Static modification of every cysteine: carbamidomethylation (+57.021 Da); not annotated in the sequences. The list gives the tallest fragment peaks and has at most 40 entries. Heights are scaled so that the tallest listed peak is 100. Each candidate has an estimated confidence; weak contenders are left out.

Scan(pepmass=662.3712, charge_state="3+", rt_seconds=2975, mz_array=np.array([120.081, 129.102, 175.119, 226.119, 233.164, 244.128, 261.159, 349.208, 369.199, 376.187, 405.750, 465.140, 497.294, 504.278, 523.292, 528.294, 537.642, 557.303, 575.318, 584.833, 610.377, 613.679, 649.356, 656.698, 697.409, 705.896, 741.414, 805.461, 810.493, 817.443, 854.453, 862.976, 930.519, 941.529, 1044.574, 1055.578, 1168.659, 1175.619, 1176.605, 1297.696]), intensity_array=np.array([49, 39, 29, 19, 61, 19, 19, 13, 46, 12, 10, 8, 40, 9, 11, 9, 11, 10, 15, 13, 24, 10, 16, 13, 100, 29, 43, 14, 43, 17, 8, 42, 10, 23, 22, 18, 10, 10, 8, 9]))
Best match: FLDKALELNMLSLKGHR (99%)
Theoretical neutral mass: 1984.0928 Da
Bond coverage: 14 of 16
Protein match: Phosphoserine aminotransferase (PSAT1, Q9Y617)
Neutral mass: 1984.092 Da
Stretches of unproven order: F1-L2, G15-H16
Fragment assignments: 175.119 = y1 +R; 369.199 = y3 +GH; 497.294 = y4 +K; 610.377 = y5 +L; 697.409 = y6 +S; 349.208 = y6++; 810.493 = y7 +L; 405.750 = y7++; 941.529 = y8 +M; 1055.578 = y9 +N; 528.294 = y9++; 1168.659 = y10 +L; 584.833 = y10++; 1297.696 = y11 +E; 649.356 = y11++; 705.896 = y12++ +L; 741.414 = y13++ +A; 805.461 = y14++ +K; 862.976 = y15++ +D; 261.159 = b2 +FL; 376.187 = b3 +D; 504.278 = b4 +K; 575.318 = b5 +A; 817.443 = b7 +LE; 930.519 = b8 +L; 1044.574 = b9 +N; 1175.619 = b10 +M; 244.128 = b4-NH3++; 557.303 = b5-H2O; 233.164 = a2; 656.698 = precursor-NH3+++; 120.081 = immonium F

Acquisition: Sample from Homo sapiens. Digestion enzyme: trypsin. Peptide fragmentation: HCD.